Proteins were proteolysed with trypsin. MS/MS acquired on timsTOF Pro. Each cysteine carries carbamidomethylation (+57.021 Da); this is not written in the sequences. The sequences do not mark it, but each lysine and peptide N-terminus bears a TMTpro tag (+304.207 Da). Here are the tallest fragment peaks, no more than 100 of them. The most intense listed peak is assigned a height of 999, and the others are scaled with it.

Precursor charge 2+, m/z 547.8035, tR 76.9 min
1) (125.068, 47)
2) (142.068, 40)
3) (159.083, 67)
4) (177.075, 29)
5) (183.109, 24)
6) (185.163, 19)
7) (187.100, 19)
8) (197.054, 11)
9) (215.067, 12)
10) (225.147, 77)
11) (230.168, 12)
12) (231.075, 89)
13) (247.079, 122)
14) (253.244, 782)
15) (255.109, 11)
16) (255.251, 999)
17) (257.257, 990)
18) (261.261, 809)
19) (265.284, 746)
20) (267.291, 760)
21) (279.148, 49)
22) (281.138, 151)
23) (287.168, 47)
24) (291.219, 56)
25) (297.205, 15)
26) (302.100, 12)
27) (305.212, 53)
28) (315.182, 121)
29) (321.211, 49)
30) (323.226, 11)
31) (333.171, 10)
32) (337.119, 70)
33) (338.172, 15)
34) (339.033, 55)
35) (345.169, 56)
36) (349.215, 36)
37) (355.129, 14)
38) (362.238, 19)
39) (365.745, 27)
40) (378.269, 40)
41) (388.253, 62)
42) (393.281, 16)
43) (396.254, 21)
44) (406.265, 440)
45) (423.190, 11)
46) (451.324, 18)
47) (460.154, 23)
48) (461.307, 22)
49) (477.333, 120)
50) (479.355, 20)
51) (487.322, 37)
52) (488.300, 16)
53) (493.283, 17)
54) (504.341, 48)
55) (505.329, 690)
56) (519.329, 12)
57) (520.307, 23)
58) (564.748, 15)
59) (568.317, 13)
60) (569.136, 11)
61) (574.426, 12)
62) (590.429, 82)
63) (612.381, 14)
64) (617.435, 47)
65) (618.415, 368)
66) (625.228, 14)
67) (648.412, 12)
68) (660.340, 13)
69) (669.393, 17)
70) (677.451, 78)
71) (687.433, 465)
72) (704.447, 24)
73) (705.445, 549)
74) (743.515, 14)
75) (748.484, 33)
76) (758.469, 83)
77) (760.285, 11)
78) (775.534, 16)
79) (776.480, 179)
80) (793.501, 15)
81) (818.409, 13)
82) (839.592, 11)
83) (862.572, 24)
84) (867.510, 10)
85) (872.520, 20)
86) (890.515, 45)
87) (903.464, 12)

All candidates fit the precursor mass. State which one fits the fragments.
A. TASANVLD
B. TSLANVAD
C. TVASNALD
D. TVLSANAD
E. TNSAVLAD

Candidate D. Matched b and y ion counts: 1 for A, 2 for B, 2 for C, 6 for D and 3 for E.

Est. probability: 0.95
Fragment annotation: [(302.100, "y3-NH3"), (305.212, "tag ion"), (378.269, "a1"), (406.265, "b1"), (477.333, "a2"), (487.322, "b2-H2O"), (505.329, "b2"), (590.429, "a3"), (618.415, "b3"), (677.451, "a4"), (687.433, "b4-H2O"), (705.445, "b4"), (748.484, "a5"), (758.469, "b5-H2O"), (776.480, "b5"), (872.520, "b6-H2O"), (890.515, "b6")]